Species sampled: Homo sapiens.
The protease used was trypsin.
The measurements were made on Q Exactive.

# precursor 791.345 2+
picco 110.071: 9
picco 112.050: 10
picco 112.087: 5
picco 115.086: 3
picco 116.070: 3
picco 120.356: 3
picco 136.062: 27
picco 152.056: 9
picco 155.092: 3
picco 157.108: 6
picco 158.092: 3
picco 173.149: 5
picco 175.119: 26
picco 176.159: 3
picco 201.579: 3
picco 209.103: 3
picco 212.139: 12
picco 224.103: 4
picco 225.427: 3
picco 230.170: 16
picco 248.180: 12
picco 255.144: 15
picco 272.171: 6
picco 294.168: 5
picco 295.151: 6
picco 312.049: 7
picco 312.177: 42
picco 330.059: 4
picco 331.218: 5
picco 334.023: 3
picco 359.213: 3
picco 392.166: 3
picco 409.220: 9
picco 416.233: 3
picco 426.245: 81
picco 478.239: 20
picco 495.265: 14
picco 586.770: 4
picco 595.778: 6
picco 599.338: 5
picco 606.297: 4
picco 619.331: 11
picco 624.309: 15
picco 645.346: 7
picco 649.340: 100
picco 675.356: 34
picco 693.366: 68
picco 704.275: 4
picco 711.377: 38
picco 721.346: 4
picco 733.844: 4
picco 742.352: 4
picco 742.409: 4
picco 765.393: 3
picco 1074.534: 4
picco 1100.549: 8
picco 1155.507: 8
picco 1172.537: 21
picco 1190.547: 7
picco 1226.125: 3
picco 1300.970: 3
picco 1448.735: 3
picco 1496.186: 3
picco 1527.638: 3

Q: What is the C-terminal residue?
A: Arginine (R)

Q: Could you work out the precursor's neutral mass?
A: 1580.675 Da, which is the difference m/z − 1.00728 multiplied by 2.

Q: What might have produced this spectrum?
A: (tmt)-EGS(ph)RPMMGDHR, 0.99

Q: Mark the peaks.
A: 110.071 -> immonium H, 112.087 -> immonium R-17, 157.108 -> y1-18, 158.092 -> y1-17, 175.119 -> y1, 230.170 -> whole tag, 294.168 -> y2-18, 295.151 -> y2-17, 312.177 -> y2, 331.218 -> a1, 359.213 -> b1, 416.233 -> b2, 586.770 -> b9-98^2, 742.352 -> prec-98^2, 1172.537 -> b9-98

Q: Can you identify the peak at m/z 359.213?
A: Ion: b1. m/z: 359.213. Corresponds to the first residue (E), charge 1+.

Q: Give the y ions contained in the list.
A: y1 and y2.

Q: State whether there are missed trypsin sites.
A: No, none.

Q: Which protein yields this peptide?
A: Scaffold attachment factor B2 (SAFB2, Q14151), residues 785 to 795.